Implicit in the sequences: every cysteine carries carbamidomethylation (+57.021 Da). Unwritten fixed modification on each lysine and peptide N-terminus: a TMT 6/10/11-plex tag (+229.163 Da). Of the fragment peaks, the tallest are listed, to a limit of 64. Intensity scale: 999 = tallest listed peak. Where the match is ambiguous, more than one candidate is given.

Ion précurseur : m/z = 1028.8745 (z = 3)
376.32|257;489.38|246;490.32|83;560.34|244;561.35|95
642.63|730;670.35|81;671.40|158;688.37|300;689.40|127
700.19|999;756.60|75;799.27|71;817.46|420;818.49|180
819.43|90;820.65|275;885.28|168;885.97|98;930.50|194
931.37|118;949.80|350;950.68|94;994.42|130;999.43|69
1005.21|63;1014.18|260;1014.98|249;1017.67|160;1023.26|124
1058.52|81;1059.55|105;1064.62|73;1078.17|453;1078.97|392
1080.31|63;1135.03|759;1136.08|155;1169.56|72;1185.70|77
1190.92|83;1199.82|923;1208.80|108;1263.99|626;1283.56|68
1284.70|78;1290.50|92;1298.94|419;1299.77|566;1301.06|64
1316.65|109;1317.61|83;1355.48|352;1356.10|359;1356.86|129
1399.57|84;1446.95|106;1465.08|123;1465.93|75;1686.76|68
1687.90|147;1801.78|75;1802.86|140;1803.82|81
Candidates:
  RVPSPVSSEDDLQEEEQLEQAIK (99%)
Molecular formula: C126[13C]8H220N32[15N]2O48
Mass error: -0.4 ppm
Explained intensity: 59%
Backbone bonds with an ion: 15 of 22
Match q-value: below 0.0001
Residues whose order the peaks leave open: R1-V2, P3-S4, P5-D10
Explained peaks:
376.32|257 = y1;489.38|246 = y2;490.32|83 = y2+i;560.34|244 = y3;561.35|95 = y3+i
642.63|730 = b10²⁺;670.35|81 = y4-H2O;671.40|158 = y4-NH3;688.37|300 = y4;689.40|127 = y4+i
700.19|999 = b11²⁺;756.60|75 = b12²⁺;799.27|71 = unknown;817.46|420 = y5;818.49|180 = y5+i
819.43|90 = unknown;820.65|275 = b13²⁺;885.28|168 = b14²⁺;885.97|98 = unknown;930.50|194 = y6
931.37|118 = y6+i;949.80|350 = b15²⁺;950.68|94 = unknown;994.42|130 = unknown;999.43|69 = unknown
1005.21|63 = unknown;1014.18|260 = b16²⁺;1014.98|249 = unknown;1017.67|160 = unknown;1023.26|124 = unknown
1058.52|81 = y7;1059.55|105 = unknown;1064.62|73 = unknown;1078.17|453 = b17²⁺;1078.97|392 = unknown
1080.31|63 = unknown;1135.03|759 = b18²⁺;1136.08|155 = unknown;1169.56|72 = y8-H2O;1185.70|77 = unknown
1190.92|83 = unknown;1199.82|923 = unknown;1208.80|108 = y19²⁺;1263.99|626 = unknown;1283.56|68 = b10
1284.70|78 = unknown;1290.50|92 = unknown;1298.94|419 = b21²⁺;1299.77|566 = unknown;1301.06|64 = y21²⁺
1316.65|109 = y9;1317.61|83 = y9+i;1355.48|352 = b22²⁺;1356.10|359 = unknown;1356.86|129 = unknown
1399.57|84 = unknown;1446.95|106 = unknown;1465.08|123 = unknown;1465.93|75 = unknown;1686.76|68 = y12
1687.90|147 = unknown;1801.78|75 = y13;1802.86|140 = unknown;1803.82|81 = unknown

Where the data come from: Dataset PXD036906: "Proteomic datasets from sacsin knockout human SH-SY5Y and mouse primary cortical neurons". The sample was prepared from Mus musculus. The peptides come from proteins digested with trypsin. Acquired with CID fragmentation. The fragment scans are low resolution (about ±0.5 m/z).